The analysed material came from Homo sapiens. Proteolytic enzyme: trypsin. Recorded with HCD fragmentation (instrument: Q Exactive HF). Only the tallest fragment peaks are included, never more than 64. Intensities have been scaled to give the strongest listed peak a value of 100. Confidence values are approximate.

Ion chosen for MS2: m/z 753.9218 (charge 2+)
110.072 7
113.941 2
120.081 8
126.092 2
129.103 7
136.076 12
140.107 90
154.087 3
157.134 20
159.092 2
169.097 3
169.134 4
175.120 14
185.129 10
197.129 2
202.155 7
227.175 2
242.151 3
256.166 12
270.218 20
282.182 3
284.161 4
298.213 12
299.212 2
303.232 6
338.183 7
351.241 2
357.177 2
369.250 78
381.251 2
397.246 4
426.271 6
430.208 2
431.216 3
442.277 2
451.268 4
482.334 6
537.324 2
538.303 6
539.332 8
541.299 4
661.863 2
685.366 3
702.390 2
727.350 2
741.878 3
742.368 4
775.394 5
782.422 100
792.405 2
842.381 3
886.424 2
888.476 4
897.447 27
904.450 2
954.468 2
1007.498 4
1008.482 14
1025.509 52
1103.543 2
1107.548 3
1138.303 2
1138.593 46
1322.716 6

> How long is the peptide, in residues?
12 amino acid residues.

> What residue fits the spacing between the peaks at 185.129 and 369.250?
Spacing 184.121 -> lysine (K) with propionylation, residue mass 184.121.

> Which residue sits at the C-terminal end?
Arginine (R).

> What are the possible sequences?
1. LAK[+56.0262]LQDPFSLYR - good

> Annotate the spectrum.
y6 = 782.422, b3 = 369.250, y8 = 1025.509, y9 = 1138.593, y7 = 897.447, a2 = 157.134, int K[+56.0262]L-CO = 270.218, y1 = 175.120, y8-NH3 = 1008.482, imm. Y = 136.076, int AK[+56.0262] = 256.166, int K[+56.0262]L = 298.213, b2 = 185.129, imm. F = 120.081, y2 = 338.183, int K[+56.0262]LQ = 426.271, b4 = 482.334, y10 = 1322.716, y4 = 538.303, int K[+56.0262]LQD = 541.299, y8-H2O = 1007.498, y3 = 451.268, y5 = 685.366, int LQ = 242.151, y10²⁺ = 661.863, b3-H2O = 351.241, int LQD = 357.177

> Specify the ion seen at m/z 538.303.
The ion y4 accounts for m/z 538.303: the last 4 residues (SLYR), charge 1+.

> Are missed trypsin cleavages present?
None present.

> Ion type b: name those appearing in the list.
b2, b3 and b4.